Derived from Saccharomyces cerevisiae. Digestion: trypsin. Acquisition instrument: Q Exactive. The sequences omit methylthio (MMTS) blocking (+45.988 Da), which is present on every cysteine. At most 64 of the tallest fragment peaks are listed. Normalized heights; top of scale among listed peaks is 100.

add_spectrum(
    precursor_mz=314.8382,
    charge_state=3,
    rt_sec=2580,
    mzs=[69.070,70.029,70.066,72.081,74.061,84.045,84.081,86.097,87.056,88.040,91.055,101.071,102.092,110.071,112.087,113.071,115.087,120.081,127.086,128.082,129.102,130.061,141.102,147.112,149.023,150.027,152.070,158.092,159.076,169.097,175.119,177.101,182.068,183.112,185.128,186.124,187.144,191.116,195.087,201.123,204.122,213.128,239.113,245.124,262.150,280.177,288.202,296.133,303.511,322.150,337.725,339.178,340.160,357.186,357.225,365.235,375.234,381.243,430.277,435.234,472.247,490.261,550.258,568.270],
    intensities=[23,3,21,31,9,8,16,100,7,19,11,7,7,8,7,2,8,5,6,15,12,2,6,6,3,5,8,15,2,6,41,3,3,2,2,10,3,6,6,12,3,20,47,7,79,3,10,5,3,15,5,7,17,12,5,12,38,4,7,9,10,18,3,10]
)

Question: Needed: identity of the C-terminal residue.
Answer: Arginine (R).

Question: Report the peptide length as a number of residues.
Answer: The peptide is 8 residues long.

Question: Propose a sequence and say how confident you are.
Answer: THTIDLSR - high

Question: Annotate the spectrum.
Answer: y1 = 175.119, y2 = 262.150, y3 = 375.234, y4 = 490.261, b2 = 239.113, b3 = 340.160, b5 = 568.270, y1-NH3 = 158.092, y2-NH3 = 245.124, y3-H2O = 357.225, y4-H2O = 472.247, b3-H2O = 322.150, b4-H2O = 435.234, b5-H2O = 550.258, a1 = 74.061, int(LS-H2O) = 183.112, int(LS) = 201.123, Imm-L/I = 86.097, Imm-D = 88.040, Imm-H = 110.071, Imm-R-NH3 = 112.087

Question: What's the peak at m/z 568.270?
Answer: The signal at m/z 568.270 corresponds to b5, namely the first 5 residues (THTID), charge 1+.

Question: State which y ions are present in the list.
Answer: y1, y2, y3 and y4.